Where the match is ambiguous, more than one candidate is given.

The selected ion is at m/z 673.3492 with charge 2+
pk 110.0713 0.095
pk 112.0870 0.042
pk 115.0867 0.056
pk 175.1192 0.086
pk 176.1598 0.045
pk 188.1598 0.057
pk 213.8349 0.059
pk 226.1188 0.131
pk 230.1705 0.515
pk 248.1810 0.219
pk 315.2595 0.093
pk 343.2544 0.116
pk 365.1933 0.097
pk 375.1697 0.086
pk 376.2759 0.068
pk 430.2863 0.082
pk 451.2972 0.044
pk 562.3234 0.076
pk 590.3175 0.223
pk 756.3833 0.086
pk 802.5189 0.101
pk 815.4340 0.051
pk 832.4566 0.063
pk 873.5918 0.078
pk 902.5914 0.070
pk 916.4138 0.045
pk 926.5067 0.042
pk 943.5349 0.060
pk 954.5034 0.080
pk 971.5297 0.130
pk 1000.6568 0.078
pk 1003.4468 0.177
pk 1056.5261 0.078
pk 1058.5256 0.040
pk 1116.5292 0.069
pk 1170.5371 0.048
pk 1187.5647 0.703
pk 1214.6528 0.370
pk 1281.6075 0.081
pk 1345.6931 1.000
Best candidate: [TMT6plex]-LSC[Carbamidomethyl]PQRPQM
Assignment confidence: 99%
Mods: a TMT 6/10/11-plex tag on the N-terminus and carbamidomethylation on C3
Molecular formula: C53[13C]4H97N16[15N]O16S2
Explained intensity: 51%
Bonds covered: 5 of 8
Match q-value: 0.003
Species: Homo sapiens
Observed mass: 1344.684 Da
Order not fixed by the main ion series: P4-Q5, P7-M9
Matched peaks: immonium R-NH3 (112.0870); intact tag (230.1705); a1 (315.2595); b1 (343.2544); y3 (375.1697); b2 (430.2863); a3 (562.3234); b3 (590.3175); y6 (756.3833); b5 (815.4340); y7 (916.4138); a6 (943.5349); b6-NH3 (954.5034); b6 (971.5297); y8 (1003.4468); parent (1345.6931)

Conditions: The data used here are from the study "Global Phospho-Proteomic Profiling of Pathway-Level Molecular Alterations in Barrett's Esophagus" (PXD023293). The sample derives from Homo sapiens. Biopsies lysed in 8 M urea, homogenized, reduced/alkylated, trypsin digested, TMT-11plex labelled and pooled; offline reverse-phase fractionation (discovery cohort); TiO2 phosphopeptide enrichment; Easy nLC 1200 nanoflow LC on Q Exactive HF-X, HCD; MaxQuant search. Recorded for this sample: material: esophageal biopsy; multiplexed: Barrett's esophagus, paired adjacent normal and non-Barrett's control biopsies. Proteins were proteolysed with trypsin. Analysis was carried out on Q Exactive HF-X. These are deconvoluted peaks, so an ion of higher charge, the precursor included, can appear at its 1+ m/z.